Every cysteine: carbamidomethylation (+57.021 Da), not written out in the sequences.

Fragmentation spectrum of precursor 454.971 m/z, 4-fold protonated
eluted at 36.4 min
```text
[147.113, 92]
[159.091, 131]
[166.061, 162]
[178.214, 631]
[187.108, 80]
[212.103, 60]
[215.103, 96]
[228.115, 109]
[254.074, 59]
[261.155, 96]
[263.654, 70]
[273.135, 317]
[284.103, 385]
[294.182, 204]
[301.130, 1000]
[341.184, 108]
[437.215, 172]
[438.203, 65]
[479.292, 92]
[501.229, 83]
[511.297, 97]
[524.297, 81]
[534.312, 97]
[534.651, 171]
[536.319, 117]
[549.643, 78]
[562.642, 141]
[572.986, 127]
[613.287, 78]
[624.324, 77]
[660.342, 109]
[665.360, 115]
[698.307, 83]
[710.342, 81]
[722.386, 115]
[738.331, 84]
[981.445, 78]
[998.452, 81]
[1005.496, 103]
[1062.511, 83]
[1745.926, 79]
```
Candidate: YHPDKNPNEGEK(gg)FK
Confidence: 0.99
PTMs: a diglycine remnant of ubiquitin on K12
Calculated mass: 1815.8540 Da
Bond coverage: 8 of 13
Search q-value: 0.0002
From protein: DnaJ homolog subfamily A member 1 (DNAJA1, P31689)
Taxon: Homo sapiens
Measured neutral mass: 1815.855 Da
Residues the ladder does not order: Y1-H2, D4-N6, P7-E9
Labelled peaks: y1 at 147.113 | a2 at 273.135 | y2 at 294.182 | b2 at 301.130 | internal-PDK at 341.184 | y3 at 536.319 | y4 at 665.360 | y11^2 at 710.342 | y5 at 722.386 | b6-NH3 at 738.331 | y8 at 1062.511

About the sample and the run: Source organism: Homo sapiens. Conditions of this sample: strain: HEK293T; material: cells; genotype: mysterin wild type overexpression; extract: K-ε-GG ubiquitin remnant peptide enrichment. Protein digestion was performed with trypsin. Precursors were fragmented using HCD; instrument: Orbitrap Fusion Lumos.